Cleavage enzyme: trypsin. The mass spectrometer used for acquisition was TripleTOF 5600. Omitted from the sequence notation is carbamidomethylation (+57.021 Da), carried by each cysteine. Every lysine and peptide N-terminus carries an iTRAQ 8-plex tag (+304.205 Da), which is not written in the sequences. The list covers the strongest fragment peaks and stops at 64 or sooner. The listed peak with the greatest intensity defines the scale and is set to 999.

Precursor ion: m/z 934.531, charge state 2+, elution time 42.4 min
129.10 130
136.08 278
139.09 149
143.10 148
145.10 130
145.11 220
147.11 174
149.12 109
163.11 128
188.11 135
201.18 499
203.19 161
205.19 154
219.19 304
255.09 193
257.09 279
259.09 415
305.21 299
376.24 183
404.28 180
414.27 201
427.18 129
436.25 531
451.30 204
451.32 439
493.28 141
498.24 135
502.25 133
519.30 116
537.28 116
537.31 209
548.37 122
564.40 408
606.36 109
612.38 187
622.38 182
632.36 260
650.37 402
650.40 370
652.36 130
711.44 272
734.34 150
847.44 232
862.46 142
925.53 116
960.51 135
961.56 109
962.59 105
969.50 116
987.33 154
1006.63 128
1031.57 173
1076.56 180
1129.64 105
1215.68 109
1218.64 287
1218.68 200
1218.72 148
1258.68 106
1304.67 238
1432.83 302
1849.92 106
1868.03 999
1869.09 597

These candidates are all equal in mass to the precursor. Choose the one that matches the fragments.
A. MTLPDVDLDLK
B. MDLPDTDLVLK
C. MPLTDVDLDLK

Candidate A: MTLPDVDLDLK. b and y ions matched in the spectrum: 10 for A, 5 for B and 7 for C.

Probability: 0.99
Annotated peaks: 305.21 is intact tag, 427.18 is internal PDVD, 436.25 is b1+, 451.32 is y1+, 519.30 is b2-H2O+, 537.31 is b2+, 564.40 is y2+, 650.40 is b3+, 862.46 is b5+, 925.53 is precursor-H2O++, 1076.56 is b7+, 1218.68 is y8+, 1304.67 is b9+, 1432.83 is y10+